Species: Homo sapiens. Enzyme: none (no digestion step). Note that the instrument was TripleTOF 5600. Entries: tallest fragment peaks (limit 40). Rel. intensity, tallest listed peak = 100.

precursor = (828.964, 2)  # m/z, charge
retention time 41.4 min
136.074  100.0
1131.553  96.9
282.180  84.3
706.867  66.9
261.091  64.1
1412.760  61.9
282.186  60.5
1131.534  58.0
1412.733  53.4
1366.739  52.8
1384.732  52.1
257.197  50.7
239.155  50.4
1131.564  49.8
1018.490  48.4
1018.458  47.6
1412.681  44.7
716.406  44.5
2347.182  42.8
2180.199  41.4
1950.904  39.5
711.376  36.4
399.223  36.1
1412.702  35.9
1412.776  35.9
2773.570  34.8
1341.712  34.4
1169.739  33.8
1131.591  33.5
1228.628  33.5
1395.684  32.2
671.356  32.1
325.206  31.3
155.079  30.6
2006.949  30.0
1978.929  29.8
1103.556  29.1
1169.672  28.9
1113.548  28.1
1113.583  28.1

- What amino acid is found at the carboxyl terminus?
  L/I (leucine or isoleucine).

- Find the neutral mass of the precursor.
  1655.913 Da [(m/z − 1.00728) × 2].

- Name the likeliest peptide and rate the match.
  EMINPYRNLPLAII
Confidence in the match: near certain, 99%

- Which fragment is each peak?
  136.074 -> Imm-Y, 282.180 -> internal PLA, 706.867 -> b12++, 261.091 -> b2, 1412.733 -> b12, 1384.732 -> a12, 1131.564 -> b9, 1018.490 -> b8, 1341.712 -> b11, 1228.628 -> b10, 1395.684 -> b12-NH3, 671.356 -> b11++, 1103.556 -> a9, 1169.672 -> y10, 1113.548 -> b9-H2O